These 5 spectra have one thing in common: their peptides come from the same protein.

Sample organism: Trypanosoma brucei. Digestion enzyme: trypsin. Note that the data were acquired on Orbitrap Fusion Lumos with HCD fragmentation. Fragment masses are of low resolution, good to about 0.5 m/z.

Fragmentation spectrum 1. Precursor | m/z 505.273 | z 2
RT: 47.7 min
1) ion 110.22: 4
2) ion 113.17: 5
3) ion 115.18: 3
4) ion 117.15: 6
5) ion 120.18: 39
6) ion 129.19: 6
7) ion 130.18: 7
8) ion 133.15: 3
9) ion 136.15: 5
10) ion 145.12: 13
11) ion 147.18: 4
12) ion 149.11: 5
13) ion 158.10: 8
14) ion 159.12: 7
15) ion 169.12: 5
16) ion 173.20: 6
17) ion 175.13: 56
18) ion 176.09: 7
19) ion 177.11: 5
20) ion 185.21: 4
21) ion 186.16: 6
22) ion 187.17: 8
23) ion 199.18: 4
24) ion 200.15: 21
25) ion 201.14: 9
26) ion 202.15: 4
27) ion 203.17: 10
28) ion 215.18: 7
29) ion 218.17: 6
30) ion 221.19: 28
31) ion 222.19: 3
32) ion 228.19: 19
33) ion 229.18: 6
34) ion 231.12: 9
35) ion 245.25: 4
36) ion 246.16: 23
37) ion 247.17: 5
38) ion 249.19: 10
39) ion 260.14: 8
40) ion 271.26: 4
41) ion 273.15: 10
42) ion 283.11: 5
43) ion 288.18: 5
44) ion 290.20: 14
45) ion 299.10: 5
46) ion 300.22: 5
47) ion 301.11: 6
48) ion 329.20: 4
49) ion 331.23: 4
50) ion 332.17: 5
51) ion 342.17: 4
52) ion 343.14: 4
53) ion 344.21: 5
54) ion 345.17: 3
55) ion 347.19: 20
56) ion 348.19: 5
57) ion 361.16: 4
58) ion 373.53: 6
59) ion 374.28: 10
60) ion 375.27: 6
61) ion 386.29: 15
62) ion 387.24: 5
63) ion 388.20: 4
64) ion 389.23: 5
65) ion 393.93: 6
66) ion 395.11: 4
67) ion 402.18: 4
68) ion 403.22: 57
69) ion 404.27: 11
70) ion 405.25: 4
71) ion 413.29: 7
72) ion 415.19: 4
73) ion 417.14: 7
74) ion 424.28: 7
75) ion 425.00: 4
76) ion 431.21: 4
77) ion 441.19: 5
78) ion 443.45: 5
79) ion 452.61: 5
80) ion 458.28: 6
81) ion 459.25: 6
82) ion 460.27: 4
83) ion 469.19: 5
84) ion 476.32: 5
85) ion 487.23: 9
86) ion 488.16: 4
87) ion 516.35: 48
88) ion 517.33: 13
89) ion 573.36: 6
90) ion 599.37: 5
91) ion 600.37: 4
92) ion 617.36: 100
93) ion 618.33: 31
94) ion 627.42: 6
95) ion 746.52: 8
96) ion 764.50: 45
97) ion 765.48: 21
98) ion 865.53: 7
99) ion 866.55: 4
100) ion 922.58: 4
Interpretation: SGTFTILDR (99%)
Labelled peaks: 117.15 = a2, 120.18 = imm. F, 145.12 = b2, 158.10 = y1-NH3, 175.13 = y1, 218.17 = a3, 228.19 = b3-H2O, 246.16 = b3, 273.15 = y2-NH3, 290.20 = y2, 386.29 = y3-NH3, 387.24 = y3-NH3 M+1, 403.22 = y3, 404.27 = y3 M+1, 476.32 = b5-H2O, 516.35 = y4, 517.33 = y4 M+1, 599.37 = y5-H2O, 617.36 = y5, 618.33 = y5 M+1, 746.52 = y6-H2O, 764.50 = y6, 765.48 = y6 M+1, 865.53 = y7, 866.55 = y7 M+1, 922.58 = y8

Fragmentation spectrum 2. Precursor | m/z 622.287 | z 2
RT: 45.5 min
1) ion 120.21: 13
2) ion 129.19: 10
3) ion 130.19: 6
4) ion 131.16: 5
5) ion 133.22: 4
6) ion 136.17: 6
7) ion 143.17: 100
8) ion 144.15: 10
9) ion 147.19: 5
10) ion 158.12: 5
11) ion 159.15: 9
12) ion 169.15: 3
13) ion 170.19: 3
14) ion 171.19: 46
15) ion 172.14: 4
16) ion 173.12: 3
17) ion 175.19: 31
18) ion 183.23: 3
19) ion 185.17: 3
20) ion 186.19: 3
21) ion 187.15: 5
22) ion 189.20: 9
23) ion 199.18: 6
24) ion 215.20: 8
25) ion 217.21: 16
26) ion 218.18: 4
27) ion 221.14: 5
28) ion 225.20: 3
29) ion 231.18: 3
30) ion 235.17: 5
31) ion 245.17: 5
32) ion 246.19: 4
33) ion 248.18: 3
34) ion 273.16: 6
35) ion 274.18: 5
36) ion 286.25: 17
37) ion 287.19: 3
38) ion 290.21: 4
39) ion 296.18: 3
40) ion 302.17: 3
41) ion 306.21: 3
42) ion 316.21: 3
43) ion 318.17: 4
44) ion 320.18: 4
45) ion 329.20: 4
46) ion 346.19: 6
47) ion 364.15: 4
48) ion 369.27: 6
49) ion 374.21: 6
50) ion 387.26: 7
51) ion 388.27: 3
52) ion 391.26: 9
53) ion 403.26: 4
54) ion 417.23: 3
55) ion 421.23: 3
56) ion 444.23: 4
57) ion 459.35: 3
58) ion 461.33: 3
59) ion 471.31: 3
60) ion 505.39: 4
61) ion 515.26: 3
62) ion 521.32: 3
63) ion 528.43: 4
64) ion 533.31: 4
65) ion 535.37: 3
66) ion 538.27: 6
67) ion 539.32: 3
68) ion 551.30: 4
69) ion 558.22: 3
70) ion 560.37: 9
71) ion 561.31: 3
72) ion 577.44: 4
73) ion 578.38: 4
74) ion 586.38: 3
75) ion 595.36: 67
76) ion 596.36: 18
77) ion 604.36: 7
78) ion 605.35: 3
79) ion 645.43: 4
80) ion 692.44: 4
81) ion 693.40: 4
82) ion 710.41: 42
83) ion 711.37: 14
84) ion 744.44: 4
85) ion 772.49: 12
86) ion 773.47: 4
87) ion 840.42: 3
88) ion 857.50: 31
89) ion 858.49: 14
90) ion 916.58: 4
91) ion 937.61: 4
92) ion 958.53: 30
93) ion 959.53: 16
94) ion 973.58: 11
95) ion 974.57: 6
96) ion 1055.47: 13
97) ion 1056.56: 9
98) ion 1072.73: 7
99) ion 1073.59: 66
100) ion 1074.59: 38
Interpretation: AVDTFDGFTDR (99%)
Labelled peaks: 120.21 = imm. F, 143.17 = a2, 171.19 = b2, 175.19 = y1, 273.16 = y2-NH3, 286.25 = b3, 290.21 = y2, 369.27 = b4-H2O, 374.21 = y3-NH3, 387.26 = b4, 391.26 = y3, 521.32 = y4-NH3, 538.27 = y4, 539.32 = y4 M+1, 577.44 = y5-H2O, 595.36 = y5, 596.36 = y5 M+1, 692.44 = y6-H2O, 693.40 = y6-NH3, 710.41 = y6, 711.37 = y6 M+1, 840.42 = y7-NH3, 857.50 = y7, 858.49 = y7 M+1, 958.53 = y8, 959.53 = y8 M+1, 1055.47 = y9-H2O, 1073.59 = y9, 1074.59 = y9 M+1

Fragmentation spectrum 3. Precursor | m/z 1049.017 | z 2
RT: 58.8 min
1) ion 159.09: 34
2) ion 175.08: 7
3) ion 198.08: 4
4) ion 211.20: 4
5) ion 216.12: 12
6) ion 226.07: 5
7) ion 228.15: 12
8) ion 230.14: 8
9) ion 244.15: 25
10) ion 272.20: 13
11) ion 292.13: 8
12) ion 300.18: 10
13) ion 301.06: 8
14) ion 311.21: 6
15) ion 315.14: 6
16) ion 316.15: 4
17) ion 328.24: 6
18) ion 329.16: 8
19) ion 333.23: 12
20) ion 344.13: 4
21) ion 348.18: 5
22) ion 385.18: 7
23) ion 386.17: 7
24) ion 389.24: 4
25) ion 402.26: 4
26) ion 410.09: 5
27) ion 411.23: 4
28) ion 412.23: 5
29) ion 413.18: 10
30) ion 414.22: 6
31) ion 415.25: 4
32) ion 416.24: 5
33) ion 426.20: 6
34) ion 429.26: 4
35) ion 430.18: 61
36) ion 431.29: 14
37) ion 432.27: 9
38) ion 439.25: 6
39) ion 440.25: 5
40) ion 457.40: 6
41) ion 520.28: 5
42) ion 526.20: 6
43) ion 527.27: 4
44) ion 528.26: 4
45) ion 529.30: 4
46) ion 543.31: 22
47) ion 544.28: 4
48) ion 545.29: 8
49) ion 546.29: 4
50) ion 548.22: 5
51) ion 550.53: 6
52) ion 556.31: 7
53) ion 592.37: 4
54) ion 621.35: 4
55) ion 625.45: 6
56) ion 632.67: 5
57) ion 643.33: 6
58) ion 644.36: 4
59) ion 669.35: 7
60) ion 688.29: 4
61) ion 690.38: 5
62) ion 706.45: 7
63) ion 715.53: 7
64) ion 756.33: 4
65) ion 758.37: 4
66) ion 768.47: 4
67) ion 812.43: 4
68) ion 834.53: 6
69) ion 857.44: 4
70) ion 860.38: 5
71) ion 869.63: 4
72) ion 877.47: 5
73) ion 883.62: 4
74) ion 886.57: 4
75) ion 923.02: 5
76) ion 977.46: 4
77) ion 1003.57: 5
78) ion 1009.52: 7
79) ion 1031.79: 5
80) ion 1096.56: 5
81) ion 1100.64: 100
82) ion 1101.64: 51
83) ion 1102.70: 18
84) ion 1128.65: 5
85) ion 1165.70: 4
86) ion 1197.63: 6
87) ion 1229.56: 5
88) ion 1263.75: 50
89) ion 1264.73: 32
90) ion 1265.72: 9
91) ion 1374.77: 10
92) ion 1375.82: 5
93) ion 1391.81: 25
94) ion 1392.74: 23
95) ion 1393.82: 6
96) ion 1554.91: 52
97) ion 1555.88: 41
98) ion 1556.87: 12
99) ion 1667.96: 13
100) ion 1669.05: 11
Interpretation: NEWIYQYPC(cam)QAVIVASR (99%)
Labelled peaks: 159.09 = imm. W, 175.08 = y1, 216.12 = a2, 226.07 = b2-H2O, 244.15 = b2, 315.14 = y3-H2O, 333.23 = y3, 402.26 = a3, 412.23 = b3-H2O, 413.18 = b3-NH3, 430.18 = b3, 431.29 = b3 M+1, 432.27 = y4, 526.20 = b4-NH3, 543.31 = b4, 544.28 = b4 M+1, 545.29 = y5, 688.29 = b5-H2O, 706.45 = b5, 715.53 = y7, 1003.57 = y9, 1100.64 = y10, 1101.64 = y10 M+1, 1263.75 = y11, 1264.73 = y11 M+1, 1374.77 = y12-NH3, 1375.82 = y12-NH3 M+1, 1391.81 = y12, 1392.74 = y12 M+1, 1554.91 = y13, 1555.88 = y13 M+1, 1667.96 = y14, 1669.05 = y14 M+1

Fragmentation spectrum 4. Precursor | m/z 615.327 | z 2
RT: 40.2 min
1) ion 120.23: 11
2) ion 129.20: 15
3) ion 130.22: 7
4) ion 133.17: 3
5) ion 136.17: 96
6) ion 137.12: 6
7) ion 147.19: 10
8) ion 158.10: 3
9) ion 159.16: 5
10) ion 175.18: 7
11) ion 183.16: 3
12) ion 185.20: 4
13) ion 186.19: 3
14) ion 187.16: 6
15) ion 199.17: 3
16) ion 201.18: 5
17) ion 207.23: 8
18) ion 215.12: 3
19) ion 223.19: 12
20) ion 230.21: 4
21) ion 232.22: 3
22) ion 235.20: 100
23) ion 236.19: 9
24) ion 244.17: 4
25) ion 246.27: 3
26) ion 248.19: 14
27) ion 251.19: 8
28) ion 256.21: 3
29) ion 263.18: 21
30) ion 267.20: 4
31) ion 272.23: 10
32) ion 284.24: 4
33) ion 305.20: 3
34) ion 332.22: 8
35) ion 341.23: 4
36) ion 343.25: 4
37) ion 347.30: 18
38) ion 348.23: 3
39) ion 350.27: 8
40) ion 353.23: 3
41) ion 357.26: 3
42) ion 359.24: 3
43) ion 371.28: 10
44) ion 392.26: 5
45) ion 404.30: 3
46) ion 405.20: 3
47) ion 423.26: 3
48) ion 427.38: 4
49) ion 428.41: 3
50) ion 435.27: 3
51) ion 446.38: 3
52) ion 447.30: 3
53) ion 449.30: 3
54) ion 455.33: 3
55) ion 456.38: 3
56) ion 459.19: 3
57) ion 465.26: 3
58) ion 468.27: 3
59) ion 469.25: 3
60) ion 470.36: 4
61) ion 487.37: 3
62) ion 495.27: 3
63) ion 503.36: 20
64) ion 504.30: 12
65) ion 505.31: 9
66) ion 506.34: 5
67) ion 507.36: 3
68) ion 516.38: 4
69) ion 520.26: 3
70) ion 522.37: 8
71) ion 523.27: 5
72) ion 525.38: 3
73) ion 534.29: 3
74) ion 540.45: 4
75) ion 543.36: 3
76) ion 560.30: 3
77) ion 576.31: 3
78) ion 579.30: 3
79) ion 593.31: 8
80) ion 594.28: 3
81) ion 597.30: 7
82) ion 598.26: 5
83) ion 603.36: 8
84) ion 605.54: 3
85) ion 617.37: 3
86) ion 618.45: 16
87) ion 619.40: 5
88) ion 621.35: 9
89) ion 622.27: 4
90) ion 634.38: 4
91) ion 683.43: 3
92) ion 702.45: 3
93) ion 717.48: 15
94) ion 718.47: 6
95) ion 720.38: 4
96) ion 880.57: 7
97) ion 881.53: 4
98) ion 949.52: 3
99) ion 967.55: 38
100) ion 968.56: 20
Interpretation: YVSYVDGVVTK (99%)
Labelled peaks: 129.20 = y1-H2O, 147.19 = y1, 230.21 = y2-H2O, 235.20 = a2, 248.19 = y2, 263.18 = b2, 332.22 = b3-H2O, 347.30 = y3, 350.27 = b3, 446.38 = y4, 495.27 = b4-H2O, 503.36 = y5, 618.45 = y6, 619.40 = y6 M+1, 717.48 = y7, 718.47 = y7 M+1, 880.57 = y8, 881.53 = y8 M+1, 949.52 = y9-H2O, 967.55 = y9, 968.56 = y9 M+1

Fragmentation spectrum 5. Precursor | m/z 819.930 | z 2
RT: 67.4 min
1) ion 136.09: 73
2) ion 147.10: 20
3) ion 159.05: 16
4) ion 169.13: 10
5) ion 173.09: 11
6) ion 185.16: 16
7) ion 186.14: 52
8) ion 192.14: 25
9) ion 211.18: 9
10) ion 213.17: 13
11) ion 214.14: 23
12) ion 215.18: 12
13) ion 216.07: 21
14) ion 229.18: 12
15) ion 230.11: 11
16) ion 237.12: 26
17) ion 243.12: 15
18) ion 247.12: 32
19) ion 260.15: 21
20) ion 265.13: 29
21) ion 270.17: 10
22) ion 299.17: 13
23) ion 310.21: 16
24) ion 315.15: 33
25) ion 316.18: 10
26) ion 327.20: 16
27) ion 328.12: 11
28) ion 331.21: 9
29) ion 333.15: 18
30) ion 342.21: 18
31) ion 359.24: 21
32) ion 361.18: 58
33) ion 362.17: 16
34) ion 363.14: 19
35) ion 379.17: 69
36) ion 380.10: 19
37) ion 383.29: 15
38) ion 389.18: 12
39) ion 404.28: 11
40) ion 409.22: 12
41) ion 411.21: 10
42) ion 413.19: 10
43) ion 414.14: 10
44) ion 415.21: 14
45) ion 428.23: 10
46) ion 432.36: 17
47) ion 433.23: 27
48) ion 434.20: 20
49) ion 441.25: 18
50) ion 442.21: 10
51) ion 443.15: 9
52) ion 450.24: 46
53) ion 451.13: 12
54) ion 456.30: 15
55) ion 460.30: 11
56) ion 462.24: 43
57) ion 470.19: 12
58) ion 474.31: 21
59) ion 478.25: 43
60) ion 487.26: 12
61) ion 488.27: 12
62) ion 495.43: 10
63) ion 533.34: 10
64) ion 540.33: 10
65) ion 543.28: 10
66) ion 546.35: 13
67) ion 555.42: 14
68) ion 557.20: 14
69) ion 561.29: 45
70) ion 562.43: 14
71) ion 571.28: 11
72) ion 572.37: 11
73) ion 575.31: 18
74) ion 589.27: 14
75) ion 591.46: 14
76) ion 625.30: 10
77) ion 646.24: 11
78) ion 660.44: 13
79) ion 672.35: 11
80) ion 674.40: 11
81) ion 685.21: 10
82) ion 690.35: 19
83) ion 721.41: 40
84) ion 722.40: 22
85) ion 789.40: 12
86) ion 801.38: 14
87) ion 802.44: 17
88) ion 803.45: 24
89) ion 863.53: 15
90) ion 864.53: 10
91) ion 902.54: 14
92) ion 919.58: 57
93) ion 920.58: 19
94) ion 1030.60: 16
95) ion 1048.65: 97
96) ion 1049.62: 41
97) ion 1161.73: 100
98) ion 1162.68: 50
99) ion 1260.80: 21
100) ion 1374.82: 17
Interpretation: YTNVIEVVC(cam)SDVLK (99%)
Labelled peaks: 147.10 = y1, 237.12 = a2, 247.12 = b2-H2O, 260.15 = y2, 265.13 = b2, 359.24 = y3, 361.18 = b3-H2O, 379.17 = b3, 380.10 = b3 M+1, 456.30 = y4-H2O, 460.30 = b4-H2O, 474.31 = y4, 478.25 = b4, 561.29 = y5, 562.43 = y5 M+1, 591.46 = b5, 721.41 = y6, 722.40 = y6 M+1, 801.38 = b7-H2O, 802.44 = b7-NH3 or y7-H2O, 803.45 = y7-NH3, 902.54 = y8-NH3, 919.58 = y8, 920.58 = y8 M+1, 1030.60 = y9-H2O, 1048.65 = y9, 1049.62 = y9 M+1, 1161.73 = y10, 1162.68 = y10 M+1, 1260.80 = y11, 1374.82 = y12

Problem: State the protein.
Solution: Dynein heavy chain, putative (Tb11.02.0760, Q386I6).